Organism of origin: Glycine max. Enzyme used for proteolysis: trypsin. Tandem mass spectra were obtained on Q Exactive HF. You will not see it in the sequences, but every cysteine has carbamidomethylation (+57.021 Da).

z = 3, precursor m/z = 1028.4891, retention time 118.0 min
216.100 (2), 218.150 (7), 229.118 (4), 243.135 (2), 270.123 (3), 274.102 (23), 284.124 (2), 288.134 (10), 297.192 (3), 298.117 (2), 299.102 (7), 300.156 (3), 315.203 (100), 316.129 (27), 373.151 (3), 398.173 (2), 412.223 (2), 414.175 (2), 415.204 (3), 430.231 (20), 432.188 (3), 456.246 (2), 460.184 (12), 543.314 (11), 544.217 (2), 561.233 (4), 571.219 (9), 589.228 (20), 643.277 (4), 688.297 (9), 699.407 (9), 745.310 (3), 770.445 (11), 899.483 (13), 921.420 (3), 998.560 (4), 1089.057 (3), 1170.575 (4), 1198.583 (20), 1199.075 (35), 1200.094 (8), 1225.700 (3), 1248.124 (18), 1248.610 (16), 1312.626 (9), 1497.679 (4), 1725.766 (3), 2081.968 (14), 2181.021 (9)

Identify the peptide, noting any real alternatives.
SGEWEVGYNAMADRYENLVEAGVIDPAK [almost certain]

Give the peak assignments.
218.150: y2, 315.203: y3, 430.231: y4, 543.314: y5, 699.407: y7, 770.445: y8, 899.483: y9, 998.560: y10, 1225.700: y12, 1198.583: y22++, 1248.124: y23++, 1312.626: y24++, 274.102: b3, 460.184: b4, 589.228: b5, 688.297: b6, 745.310: b7, 297.192: y3-H2O, 412.223: y4-H2O, 571.219: b5-H2O, 432.188: a4, 561.233: a5, 229.118: int(EV), 284.124: int(DPA), 288.134: int(EW-CO), 298.117: int(EW-H2O), 300.156: int(VEA), 316.129: int(EW), 373.151: int(GEW), 456.246: int(ENLV), 1199.075: y22++ isotope

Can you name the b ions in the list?
b3, b4, b5, b6 and b7.